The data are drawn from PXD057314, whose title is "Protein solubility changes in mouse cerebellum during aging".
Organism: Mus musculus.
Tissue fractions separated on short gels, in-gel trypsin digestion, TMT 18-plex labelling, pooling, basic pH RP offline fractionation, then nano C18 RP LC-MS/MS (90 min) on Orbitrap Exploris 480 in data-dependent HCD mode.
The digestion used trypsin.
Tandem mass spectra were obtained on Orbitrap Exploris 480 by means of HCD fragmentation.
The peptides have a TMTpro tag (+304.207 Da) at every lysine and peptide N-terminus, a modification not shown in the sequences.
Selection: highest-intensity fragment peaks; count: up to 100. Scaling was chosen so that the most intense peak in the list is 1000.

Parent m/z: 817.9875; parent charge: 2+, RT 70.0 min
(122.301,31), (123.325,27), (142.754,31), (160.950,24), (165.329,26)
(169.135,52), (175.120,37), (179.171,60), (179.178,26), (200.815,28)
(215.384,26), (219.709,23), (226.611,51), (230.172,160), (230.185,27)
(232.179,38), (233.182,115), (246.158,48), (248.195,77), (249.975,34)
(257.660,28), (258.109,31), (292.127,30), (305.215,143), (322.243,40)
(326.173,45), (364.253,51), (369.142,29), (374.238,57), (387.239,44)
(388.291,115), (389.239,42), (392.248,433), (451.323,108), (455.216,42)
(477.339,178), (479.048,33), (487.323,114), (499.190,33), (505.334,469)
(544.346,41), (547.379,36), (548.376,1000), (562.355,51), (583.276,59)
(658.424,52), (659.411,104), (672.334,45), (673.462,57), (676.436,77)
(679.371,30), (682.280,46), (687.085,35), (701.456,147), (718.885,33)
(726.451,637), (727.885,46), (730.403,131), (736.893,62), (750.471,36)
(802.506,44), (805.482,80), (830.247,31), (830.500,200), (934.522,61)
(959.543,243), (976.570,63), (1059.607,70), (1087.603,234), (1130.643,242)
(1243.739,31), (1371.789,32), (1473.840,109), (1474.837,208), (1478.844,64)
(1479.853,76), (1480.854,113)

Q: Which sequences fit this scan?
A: SLPVEEQPK - 99%

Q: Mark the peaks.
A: {"451.323": "y1", "548.376": "y2", "676.436": "y3", "805.482": "y4", "934.522": "y5", "1130.643": "y7", "1243.739": "y8", "392.248": "b1", "505.334": "b2", "701.456": "b4", "830.500": "b5", "959.543": "b6", "1087.603": "b7", "658.424": "y3-18", "659.411": "y3-17", "487.323": "b2-18", "364.253": "a1", "477.339": "a2", "673.462": "a4", "802.506": "a5", "1059.607": "a7", "258.109": "internal EQ", "326.173": "internal PVE", "455.216": "internal PVEE", "583.276": "internal PVEEQ", "305.215": "tag ion"}

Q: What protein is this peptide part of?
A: Pre-mRNA-processing-splicing factor 8 (Prpf8, Q99PV0), residues 1851 to 1859.

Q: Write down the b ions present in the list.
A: b1, b2, b4, b5, b6 and b7.